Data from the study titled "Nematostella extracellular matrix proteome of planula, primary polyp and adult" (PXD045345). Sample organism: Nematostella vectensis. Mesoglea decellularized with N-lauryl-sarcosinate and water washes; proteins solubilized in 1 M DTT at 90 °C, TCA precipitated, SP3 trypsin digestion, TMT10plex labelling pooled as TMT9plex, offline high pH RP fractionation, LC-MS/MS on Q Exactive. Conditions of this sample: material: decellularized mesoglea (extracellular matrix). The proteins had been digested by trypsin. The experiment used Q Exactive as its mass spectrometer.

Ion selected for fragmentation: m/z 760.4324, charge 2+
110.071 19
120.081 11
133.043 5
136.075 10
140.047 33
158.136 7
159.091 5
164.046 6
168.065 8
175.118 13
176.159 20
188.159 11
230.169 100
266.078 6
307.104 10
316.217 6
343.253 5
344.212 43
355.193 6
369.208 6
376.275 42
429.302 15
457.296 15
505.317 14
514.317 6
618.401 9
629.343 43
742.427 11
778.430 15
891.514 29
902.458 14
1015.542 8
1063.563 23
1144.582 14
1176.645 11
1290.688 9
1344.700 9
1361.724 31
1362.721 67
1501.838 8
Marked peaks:
mz,ion
133.043,immonium C(cam)
230.169,intact tag
316.217,a1
344.212,b1
376.275,y1
429.302,a2
457.296,b2
505.317,y2
514.317,b3
618.401,y3
629.343,b4
742.427,b5
778.430,y4
891.514,y5
902.458,b6
1015.542,b7
1063.563,y7
1144.582,b8
1176.645,y8
Candidates:
#1 (tmt)-NIGDLC(cam)LEK(tmt) (0.99)
Modified residues: a TMT 6/10/11-plex tag on the N-terminus, carbamidomethylation on C6 and a TMT 6/10/11-plex tag on K9
Elemental formula: C60[13C]8H116N14[15N]2O20S
Calculated monoisotopic mass: 1518.8482 Da
Bonds covered: 8 of 8
Source protein: Uncharacterized protein (NEMVEDRAFT_v1g83316, A7RJ61)
Observed mass: 1518.850 Da
Order not fixed by the main ion series: none